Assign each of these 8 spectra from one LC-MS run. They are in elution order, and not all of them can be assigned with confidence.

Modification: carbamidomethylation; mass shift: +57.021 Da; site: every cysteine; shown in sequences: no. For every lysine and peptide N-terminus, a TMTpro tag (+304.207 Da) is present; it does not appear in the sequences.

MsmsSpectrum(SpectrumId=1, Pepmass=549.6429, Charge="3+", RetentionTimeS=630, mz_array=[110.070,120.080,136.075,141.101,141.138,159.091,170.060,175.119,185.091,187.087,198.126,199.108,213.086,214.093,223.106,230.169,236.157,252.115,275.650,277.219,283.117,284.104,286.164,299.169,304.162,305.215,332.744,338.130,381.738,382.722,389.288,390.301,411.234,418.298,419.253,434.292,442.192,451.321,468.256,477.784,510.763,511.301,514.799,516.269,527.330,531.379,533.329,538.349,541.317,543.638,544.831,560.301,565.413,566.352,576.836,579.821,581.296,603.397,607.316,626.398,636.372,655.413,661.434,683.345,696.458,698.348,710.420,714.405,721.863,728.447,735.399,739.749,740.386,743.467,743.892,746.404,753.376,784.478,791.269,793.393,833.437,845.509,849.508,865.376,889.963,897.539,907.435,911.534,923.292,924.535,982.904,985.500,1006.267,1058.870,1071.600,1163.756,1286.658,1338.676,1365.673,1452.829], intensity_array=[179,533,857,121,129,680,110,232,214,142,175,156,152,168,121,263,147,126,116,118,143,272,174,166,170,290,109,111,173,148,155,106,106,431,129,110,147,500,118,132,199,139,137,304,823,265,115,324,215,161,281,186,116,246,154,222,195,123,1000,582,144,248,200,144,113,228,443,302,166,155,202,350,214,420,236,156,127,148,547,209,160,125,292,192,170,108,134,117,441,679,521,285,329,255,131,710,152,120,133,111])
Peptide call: NMGWNLVGPVVR as its M+1 isotope
Match confidence: almost certain, 99%
Other candidates: -
Fragment ions:
m/z 607.316: b3
m/z 527.330: y5
m/z 159.091: immonium W
m/z 626.398: y6
m/z 305.215: intact tag
m/z 175.119: y1
m/z 793.393: b4
m/z 543.638: precursor-NH3+++
m/z 907.435: b5
m/z 419.253: b1

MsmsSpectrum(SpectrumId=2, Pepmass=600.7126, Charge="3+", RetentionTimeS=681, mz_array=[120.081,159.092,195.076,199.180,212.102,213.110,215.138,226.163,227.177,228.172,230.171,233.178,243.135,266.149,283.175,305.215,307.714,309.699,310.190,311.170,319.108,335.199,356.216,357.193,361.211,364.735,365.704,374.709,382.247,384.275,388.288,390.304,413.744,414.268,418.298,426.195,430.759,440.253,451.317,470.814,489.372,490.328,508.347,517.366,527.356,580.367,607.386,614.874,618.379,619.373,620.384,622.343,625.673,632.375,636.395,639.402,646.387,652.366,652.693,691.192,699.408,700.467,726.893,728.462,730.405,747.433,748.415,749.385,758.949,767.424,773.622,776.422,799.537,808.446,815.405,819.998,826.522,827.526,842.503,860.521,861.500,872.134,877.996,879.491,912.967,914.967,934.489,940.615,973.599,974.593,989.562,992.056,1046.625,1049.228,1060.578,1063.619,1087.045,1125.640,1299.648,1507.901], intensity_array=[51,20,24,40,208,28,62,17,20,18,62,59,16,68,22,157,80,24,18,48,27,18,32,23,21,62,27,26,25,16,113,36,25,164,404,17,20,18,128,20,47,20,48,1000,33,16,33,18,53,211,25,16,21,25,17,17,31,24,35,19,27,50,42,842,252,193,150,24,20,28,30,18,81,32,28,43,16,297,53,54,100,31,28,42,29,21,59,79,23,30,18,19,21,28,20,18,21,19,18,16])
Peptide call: IVPNVLLE[Dehydrated]QGK
Match confidence: highly likely, 90%
Other candidates: -
Fragment ions:
m/z 517.366: b2
m/z 728.462: b4
m/z 418.298: b1
m/z 827.526: b5
m/z 730.405: y4-NH3
m/z 619.373: y3-NH3
m/z 212.102: PN internal
m/z 747.433: y4
m/z 305.215: intact tag
m/z 451.317: y1
m/z 799.537: a5
m/z 940.615: b6
m/z 860.521: y5
m/z 842.503: y5-H2O
m/z 700.467: a4
m/z 508.347: y2
m/z 311.170: VPN internal
m/z 489.372: a2
m/z 199.180: LL-CO internal
m/z 390.304: a1
m/z 365.704: y4-NH3++
m/z 973.599: y6
m/z 430.759: y5++
m/z 490.328: y2-H2O
m/z 227.177: LL internal
m/z 310.190: y3-NH3++
m/z 226.163: y1++
m/z 636.395: y3

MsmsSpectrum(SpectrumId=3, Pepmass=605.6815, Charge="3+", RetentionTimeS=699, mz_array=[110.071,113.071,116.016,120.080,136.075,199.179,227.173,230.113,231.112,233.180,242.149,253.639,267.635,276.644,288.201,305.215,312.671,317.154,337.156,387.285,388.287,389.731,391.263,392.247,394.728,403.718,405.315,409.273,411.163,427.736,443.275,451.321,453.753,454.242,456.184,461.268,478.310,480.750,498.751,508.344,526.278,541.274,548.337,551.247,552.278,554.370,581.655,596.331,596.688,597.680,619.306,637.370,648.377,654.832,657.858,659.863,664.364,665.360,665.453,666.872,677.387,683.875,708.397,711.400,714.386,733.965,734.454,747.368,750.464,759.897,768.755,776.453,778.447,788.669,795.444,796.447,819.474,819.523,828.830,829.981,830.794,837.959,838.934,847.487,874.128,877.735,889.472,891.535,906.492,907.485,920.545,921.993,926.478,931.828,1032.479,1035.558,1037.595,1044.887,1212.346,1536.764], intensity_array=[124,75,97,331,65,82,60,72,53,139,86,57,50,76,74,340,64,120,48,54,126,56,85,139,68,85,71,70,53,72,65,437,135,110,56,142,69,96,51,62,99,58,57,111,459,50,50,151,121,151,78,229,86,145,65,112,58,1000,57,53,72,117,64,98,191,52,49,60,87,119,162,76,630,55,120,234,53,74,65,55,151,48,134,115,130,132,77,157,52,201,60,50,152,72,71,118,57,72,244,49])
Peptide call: SCLLLQFTD[Dehydrated]K
Match confidence: more likely than not, 75%
Other candidates: SCLLLQFT[Dehydrated]DK (less likely, 15%)
Fragment ions (best match):
m/z 665.360: b3
m/z 778.447: b4
m/z 552.278: b2
m/z 451.321: y1
m/z 305.215: intact tag
m/z 120.080: immonium F
m/z 796.447: y4
m/z 637.370: a3
m/z 907.485: y5-NH3
m/z 891.535: b5
m/z 392.247: b1
m/z 453.753: y5-H2O++
m/z 454.242: y5-NH3++
m/z 1037.595: y6
m/z 548.337: y2

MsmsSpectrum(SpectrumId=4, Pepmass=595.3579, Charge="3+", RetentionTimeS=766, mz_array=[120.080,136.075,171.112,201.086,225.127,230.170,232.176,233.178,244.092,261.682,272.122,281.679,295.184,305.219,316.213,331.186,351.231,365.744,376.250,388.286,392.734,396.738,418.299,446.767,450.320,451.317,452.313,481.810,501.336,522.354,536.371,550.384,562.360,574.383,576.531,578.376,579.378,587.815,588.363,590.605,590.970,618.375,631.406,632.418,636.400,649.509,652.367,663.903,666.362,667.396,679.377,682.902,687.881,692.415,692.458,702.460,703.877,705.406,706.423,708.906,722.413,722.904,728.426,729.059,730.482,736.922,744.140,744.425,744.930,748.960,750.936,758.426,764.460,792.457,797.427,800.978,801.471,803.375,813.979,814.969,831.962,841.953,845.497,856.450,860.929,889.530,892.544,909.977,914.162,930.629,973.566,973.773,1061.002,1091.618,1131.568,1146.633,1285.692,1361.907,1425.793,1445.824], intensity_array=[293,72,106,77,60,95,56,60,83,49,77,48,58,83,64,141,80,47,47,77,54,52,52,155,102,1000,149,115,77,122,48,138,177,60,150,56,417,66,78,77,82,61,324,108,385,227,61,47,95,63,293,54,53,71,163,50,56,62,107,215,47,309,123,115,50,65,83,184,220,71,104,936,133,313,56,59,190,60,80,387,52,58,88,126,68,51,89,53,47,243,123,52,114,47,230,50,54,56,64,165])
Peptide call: LTCLVAELQK as its M+1 isotope
Match confidence: almost certain, 99%
Other candidates: -
Fragment ions:
m/z 451.317: y1
m/z 579.378: y2
m/z 792.457: b4
m/z 679.377: b3
m/z 562.360: y2-NH3
m/z 692.458: y3
m/z 446.767: y5++
m/z 892.544: y5
m/z 501.336: b2-H2O
m/z 418.299: b1
m/z 281.679: y2-NH3++
m/z 1091.618: b7

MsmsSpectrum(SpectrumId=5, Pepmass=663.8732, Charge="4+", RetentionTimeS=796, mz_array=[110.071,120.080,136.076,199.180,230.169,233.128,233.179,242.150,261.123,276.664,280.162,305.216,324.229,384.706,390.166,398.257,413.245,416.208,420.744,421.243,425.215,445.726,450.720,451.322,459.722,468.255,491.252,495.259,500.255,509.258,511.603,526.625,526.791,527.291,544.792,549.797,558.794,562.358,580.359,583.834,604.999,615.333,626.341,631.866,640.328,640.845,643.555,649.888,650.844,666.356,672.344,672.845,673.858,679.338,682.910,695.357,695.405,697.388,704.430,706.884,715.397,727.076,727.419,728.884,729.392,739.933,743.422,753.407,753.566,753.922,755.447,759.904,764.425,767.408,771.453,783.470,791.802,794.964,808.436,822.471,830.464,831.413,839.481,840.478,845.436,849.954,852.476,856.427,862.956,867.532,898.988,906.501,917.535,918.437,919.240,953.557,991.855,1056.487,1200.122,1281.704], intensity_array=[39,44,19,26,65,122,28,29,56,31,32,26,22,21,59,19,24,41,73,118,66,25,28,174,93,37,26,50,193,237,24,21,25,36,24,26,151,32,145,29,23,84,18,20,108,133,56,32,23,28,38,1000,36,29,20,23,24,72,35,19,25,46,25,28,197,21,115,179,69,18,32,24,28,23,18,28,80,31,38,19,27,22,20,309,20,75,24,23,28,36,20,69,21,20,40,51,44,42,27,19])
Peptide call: NM[Oxidation]GAHSVVLDLLQIPYEK as its M+1 isotope
Match confidence: almost certain, 99%
Other candidates: -
Fragment ions:
m/z 672.845: b10++
m/z 840.478: y4
m/z 509.258: b7++
m/z 729.392: b11++
m/z 500.255: b7-H2O++
m/z 451.322: y1
m/z 558.794: b8++
m/z 580.359: y2
m/z 233.128: PY-CO internal
m/z 421.243: y4++ isotope
m/z 743.422: y3
m/z 459.722: b6++
m/z 615.333: b9++
m/z 849.954: b13++
m/z 420.744: y4++
m/z 906.501: b14++
m/z 390.166: PYE internal
m/z 261.123: PY internal
m/z 953.557: y5
m/z 416.208: b5++
m/z 110.071: immonium H
m/z 867.532: y12++
m/z 562.358: y2-H2O
m/z 242.150: LQ internal
m/z 450.720: b6-H2O++
m/z 305.216: intact tag
m/z 767.408: b5-CH4SO
m/z 831.413: b5
m/z 918.437: b6
m/z 136.076: immonium Y
m/z 822.471: y4-H2O

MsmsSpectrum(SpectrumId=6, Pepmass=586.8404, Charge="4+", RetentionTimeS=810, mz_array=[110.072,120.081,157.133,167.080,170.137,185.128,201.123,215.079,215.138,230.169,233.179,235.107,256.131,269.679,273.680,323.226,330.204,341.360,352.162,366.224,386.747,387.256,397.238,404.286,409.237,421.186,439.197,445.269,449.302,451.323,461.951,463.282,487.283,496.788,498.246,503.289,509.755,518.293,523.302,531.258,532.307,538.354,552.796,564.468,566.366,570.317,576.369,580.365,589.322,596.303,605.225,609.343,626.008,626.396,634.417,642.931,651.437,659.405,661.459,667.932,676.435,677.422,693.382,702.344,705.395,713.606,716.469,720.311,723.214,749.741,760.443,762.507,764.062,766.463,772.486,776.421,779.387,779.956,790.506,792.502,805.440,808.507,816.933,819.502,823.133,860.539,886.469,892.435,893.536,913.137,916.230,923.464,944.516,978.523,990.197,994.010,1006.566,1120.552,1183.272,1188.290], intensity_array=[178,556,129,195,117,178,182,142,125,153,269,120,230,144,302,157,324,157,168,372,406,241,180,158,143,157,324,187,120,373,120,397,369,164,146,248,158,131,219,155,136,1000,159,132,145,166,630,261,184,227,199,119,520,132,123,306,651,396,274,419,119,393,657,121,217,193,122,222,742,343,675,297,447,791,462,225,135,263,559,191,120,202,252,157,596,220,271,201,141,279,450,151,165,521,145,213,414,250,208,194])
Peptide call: ASLTLSGGPSALAFDLSK as its M+1 isotope
Match confidence: almost certain, 99%
Other candidates: -
Fragment ions:
m/z 538.354: y2
m/z 766.463: y4
m/z 651.437: y3
m/z 576.369: b3
m/z 790.506: b5
m/z 120.081: immonium F
m/z 772.486: b5-H2O
m/z 463.282: b2
m/z 659.405: b4-H2O
m/z 677.422: b4
m/z 451.323: y1
m/z 762.507: a5
m/z 256.131: PSA internal
m/z 705.395: y11++
m/z 445.269: b2-H2O
m/z 269.679: y2++
m/z 634.417: y3-NH3

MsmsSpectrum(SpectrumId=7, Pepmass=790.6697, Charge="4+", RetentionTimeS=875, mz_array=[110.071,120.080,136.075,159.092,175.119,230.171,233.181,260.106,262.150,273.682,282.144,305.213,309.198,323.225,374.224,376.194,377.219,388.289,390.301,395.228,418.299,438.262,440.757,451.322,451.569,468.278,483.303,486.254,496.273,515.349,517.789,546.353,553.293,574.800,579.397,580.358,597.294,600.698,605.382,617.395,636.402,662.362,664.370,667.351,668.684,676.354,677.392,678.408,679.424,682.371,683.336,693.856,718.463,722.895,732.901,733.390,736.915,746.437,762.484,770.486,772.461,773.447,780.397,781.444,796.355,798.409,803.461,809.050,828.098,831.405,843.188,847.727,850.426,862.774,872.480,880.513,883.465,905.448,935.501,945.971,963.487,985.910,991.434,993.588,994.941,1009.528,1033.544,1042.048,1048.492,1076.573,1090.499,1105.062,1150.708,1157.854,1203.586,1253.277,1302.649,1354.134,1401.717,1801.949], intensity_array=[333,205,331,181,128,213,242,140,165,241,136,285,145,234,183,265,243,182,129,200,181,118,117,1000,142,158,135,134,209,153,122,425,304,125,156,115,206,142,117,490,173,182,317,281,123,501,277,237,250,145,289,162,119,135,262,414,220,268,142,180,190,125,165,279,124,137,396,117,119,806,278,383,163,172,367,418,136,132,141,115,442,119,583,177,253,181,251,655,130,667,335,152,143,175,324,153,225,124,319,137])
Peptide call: LQAEGCLPPSLTSVVVIVCGGNNINSR as its M+1 isotope
Match confidence: almost certain, 99%
Other candidates: -
Fragment ions:
m/z 831.405: y8
m/z 1076.573: b7
m/z 1042.048: y20++
m/z 991.434: y9
m/z 617.395: b3
m/z 963.487: b6
m/z 546.353: b2
m/z 803.461: b5
m/z 1090.499: y10
m/z 1203.586: y11
m/z 1401.717: y13
m/z 305.213: intact tag
m/z 746.437: b4
m/z 376.194: y3
m/z 1033.544: y20-NH3++
m/z 1302.649: y12
m/z 496.273: PPSLT internal
m/z 395.228: LPPS internal
m/z 418.299: b1
m/z 262.150: y2
m/z 1801.949: y17
m/z 282.144: PPS internal
m/z 486.254: PSLTS internal
m/z 390.301: a1
m/z 175.119: y1

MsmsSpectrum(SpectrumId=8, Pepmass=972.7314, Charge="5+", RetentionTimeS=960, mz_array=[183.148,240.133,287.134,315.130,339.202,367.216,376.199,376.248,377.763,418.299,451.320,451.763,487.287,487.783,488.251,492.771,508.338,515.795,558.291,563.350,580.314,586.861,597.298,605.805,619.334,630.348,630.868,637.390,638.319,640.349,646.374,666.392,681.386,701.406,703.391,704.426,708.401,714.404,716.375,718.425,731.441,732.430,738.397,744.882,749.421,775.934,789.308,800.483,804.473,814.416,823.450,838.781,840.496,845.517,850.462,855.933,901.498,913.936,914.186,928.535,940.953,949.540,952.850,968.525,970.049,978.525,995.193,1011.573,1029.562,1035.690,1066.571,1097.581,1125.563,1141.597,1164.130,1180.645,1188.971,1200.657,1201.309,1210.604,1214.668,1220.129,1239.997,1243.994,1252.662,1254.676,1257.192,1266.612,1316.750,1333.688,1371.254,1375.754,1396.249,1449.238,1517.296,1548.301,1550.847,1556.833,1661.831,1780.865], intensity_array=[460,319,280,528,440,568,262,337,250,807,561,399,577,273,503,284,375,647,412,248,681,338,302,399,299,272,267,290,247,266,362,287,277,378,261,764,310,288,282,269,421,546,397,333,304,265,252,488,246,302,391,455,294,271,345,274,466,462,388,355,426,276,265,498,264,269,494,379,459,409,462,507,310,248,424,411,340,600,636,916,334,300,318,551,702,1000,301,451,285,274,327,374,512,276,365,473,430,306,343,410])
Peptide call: GEQLLGAGEVFAIGPLQLYAVTEQLQQGKPTCASGDAK as its M+2 isotope
Match confidence: about even, 60%
Other candidates: -
Fragment ions:
m/z 1254.676: y18-H2O++
m/z 1210.604: y9
m/z 704.426: a4
m/z 1200.657: y28+++
m/z 451.320: y1
m/z 732.430: b4
m/z 605.805: y9++
m/z 850.462: y11++
m/z 597.298: y9-NH3++
m/z 619.334: b3
m/z 637.390: y3
m/z 714.404: b4-H2O
m/z 845.517: b5
m/z 978.525: y13++
m/z 1141.597: b9-H2O

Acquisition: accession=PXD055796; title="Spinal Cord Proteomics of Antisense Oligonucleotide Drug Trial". The sample was obtained from Homo sapiens. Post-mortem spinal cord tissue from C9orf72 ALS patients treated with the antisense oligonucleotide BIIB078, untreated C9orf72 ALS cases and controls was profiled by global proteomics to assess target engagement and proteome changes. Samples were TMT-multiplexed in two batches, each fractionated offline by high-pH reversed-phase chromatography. The sample: run type: fraction series; material: spinal cord tissue; extract: high-pH reversed-phase peptide fraction; fraction: 24. Protease used: trypsin. Which instrument and fragmentation? Orbitrap Astral and HCD.